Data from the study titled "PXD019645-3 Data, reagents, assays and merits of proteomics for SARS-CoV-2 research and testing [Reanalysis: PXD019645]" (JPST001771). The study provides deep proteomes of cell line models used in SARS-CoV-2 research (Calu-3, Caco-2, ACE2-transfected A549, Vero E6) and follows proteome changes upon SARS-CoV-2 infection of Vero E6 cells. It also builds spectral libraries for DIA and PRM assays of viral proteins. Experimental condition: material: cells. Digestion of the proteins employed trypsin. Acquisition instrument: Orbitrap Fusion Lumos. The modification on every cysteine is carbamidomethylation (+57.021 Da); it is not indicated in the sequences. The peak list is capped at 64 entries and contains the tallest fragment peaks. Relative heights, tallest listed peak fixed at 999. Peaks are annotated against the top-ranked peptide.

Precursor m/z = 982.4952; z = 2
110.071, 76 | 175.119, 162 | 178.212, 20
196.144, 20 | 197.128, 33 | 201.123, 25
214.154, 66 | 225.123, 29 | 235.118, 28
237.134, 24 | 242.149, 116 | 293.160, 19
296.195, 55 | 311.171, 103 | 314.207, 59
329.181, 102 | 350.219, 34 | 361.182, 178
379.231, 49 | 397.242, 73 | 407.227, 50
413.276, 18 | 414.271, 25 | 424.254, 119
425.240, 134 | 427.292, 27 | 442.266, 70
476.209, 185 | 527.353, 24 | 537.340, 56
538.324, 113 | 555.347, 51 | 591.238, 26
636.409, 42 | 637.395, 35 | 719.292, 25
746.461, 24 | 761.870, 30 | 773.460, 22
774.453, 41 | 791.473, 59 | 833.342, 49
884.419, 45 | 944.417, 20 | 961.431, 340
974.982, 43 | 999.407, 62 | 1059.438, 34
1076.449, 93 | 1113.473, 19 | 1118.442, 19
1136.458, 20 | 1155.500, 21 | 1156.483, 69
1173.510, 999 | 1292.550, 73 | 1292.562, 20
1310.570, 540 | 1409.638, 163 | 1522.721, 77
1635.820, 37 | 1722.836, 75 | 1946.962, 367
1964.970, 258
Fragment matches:
ion	m/z
y1 +R	175.119
y3 +AD	361.182
y4 +D	476.209
y5 +D	591.238
y6 +Q	719.292
y7 +N	833.342
y8 +K	961.431
y9 +D	1076.449
y10 +P	1173.510
y11 +H	1310.570
y12 +V	1409.638
y13 +L	1522.721
y13(2+)	761.870
y14 +I	1635.820
y15 +S	1722.836
b2 +QL	242.149
b3 +S	329.181
b4 +I	442.266
b5 +L	555.347
b7 +VH	791.473
y9-NH3	1059.438
y10-H2O	1155.500
y10-NH3	1156.483
y11-H2O	1292.562
b2-NH3	225.123
b3-H2O	311.171
b4-H2O	424.254
b4-NH3	425.240
b5-H2O	537.340
b5-NH3	538.324
b6-H2O	636.409
b6-NH3	637.395
b7-H2O	773.460
b7-NH3	774.453
a2	214.154
a4	414.271
a5	527.353
LS internal	201.123
HP internal	235.118
VH internal	237.134
LSI-H2O internal	296.195
LSI internal	314.207
LVH internal	350.219
SILV internal	413.276
LSIL internal	427.292
H immonium	110.071
Candidate: QLSILVHPDKNQDDADR (prob. 0.99)
PTMs: none
Formula: C82H134N26O30
Monoisotopic mass: 1962.9759 Da
Error: -0.0 ppm
Explained intensity: 79%
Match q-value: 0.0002
Measured neutral mass: 1962.976 Da
Order not shown by the fragments: Q1-L2, A15-D16